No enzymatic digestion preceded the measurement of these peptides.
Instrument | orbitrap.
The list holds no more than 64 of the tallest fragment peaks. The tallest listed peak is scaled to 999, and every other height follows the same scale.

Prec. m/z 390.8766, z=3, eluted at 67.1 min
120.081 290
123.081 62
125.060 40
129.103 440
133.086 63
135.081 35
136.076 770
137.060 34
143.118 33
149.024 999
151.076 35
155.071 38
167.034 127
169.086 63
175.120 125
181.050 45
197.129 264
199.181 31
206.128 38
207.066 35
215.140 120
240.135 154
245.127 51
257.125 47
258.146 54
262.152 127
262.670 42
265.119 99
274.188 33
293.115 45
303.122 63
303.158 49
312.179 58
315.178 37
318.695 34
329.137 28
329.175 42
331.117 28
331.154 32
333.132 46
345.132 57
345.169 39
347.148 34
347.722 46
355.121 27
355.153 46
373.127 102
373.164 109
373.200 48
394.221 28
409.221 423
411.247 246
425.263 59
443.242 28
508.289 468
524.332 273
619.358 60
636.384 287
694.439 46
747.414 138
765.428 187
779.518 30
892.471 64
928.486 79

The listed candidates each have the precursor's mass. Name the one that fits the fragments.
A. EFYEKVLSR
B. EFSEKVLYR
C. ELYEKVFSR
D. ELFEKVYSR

(C)
Matched b and y fragment ions: 2 for A, 1 for B, 8 for C and 3 for D.

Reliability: 0.99
Interpreted peaks:
175.120 y_1
262.152 y_2
409.221 y_3
508.289 y_4
636.384 y_5
318.695 y_5++
765.428 y_6
928.486 y_7
245.127 y_2-NH3
619.358 y_5-NH3
747.414 y_6-H2O
215.140 a_2
240.135 int EK-H2O
258.146 int EK
265.119 int YE-CO
293.115 int YE
120.081 imm(F)
136.076 imm(Y)